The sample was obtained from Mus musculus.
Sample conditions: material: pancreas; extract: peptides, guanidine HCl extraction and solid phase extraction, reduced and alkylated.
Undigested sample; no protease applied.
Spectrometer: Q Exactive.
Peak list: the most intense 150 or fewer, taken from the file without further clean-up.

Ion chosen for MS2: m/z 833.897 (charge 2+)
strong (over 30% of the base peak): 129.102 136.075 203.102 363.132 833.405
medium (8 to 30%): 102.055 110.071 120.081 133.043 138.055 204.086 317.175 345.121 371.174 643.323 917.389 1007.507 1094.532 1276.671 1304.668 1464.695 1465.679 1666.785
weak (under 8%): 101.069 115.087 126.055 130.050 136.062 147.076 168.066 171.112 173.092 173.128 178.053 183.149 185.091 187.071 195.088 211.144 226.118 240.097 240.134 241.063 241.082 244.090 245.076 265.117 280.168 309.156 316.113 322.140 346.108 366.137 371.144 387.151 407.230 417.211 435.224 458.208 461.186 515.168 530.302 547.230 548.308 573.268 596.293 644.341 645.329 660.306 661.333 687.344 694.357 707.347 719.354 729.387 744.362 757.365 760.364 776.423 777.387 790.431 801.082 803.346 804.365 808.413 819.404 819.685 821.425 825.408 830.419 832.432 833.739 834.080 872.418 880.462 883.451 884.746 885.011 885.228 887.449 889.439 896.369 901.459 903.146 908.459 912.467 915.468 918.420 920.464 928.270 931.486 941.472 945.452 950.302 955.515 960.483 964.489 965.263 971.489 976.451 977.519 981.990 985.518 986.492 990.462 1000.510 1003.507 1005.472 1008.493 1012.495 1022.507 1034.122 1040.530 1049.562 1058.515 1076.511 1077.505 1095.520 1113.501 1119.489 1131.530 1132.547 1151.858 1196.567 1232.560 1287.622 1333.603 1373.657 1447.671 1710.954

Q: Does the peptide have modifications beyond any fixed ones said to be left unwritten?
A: Yes. To report: carbamidomethylation on C9 and carbamidomethylation on C13.

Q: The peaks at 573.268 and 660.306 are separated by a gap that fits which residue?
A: Measured gap 87.038 versus residue mass 87.032: a match to serine (S).

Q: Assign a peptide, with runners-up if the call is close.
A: LGYTLNKGC(+57.02)SPIC(+57.02)PS, near certain, 99%

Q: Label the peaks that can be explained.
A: 133.04 -> imm(C(cam)), 136.08 -> imm(Y), 171.11 -> b_2, 183.15 -> internal-PI-CO, 185.09 -> y_2-H2O, 203.10 -> y_2, 211.14 -> internal-PI, 265.12 -> internal-YT, 322.14 -> internal-GYT, 345.12 -> y_3-H2O, 363.13 -> y_3, 371.17 -> internal-PIC(+57.02), 407.23 -> a_4, 417.21 -> b_4-H2O, 435.22 -> b_4, 458.21 -> y_4-H2O, 530.30 -> b_5-H2O, 548.31 -> b_5, 573.27 -> y_5, 596.29 -> b_11++, 644.34 -> b_6-H2O, 645.33 -> b_6-NH3, 660.31 -> y_6, 990.46 -> b_9-NH3, 1007.51 -> b_9, 1076.51 -> b_10-H2O, 1077.51 -> b_10-H2O iso1, 1094.53 -> b_10, 1119.49 -> y_10, 1232.56 -> y_11, 1276.67 -> a_12, 1304.67 -> b_12, 1447.67 -> b_13-NH3, 1464.70 -> b_13, 1666.79 -> prec

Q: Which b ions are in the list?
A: b2, b4, b5, b9, b10, b11, b12 and b13.

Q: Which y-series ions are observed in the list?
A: y2, y3, y5, y6, y10 and y11.

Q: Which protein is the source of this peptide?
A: Lymphocyte antigen 6E (Ly6e, Q64253), residues 68 to 82.